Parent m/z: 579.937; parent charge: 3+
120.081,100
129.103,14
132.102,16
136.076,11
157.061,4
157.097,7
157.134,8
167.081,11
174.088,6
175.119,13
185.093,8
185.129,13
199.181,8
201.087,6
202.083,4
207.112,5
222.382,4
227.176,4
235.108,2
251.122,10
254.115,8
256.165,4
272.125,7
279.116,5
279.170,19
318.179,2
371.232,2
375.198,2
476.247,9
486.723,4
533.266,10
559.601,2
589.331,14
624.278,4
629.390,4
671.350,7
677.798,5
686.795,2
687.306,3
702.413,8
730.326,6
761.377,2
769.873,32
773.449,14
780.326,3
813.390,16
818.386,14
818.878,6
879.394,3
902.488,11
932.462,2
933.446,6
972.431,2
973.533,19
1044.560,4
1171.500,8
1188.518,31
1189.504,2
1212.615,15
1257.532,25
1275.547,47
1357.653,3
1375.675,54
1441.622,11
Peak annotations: 120.081 -> Imm-F | 132.102 -> y1 | 136.076 -> Imm-Y | 157.097 -> int. SP-CO | 167.081 -> int. SP-H2O | 185.093 -> int. SP | 207.112 -> int. SF-CO | 235.108 -> int. SF | 254.115 -> int. SPS-H2O | 272.125 -> int. SPS | 279.170 -> y2 | 371.232 -> b3 | 486.723 -> b8²⁺ | 671.350 -> b5 | 677.798 -> b12-H2O²⁺ | 686.795 -> b12²⁺ | 730.326 -> b13²⁺ | 972.431 -> b8 | 1171.500 -> b10-NH3 | 1188.518 -> b10 | 1257.532 -> b11-H2O | 1275.547 -> b11 | 1441.622 -> b13-H2O
Likeliest peptide: KIEYHADDTDSPSFL
P(correct): 99%
Modifications: none | Elemental formula: C77H112N18O28 | Backbone bonds with an ion: 8 of 14 | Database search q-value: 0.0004 | Protein's organism: Sordaria macrospora | Precursor neutral mass: 1736.789 Da

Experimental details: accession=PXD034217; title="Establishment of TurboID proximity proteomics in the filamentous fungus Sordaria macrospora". The sample under study is from Sordaria macrospora. Sample details: material: mycelium; medium: Sordaria Westergaard's medium with 50 nM biotin and 40 mg/L arginine; time: 4 days growth; treatment: biotin boost 10 µM, 30 min; extract: biotin affinity purification (Strep-Tactin). The peptides come from proteins digested with trypsin. The experiment used Q Exactive HF as its mass spectrometer. Note that fragments of known charge are reported as if singly charged.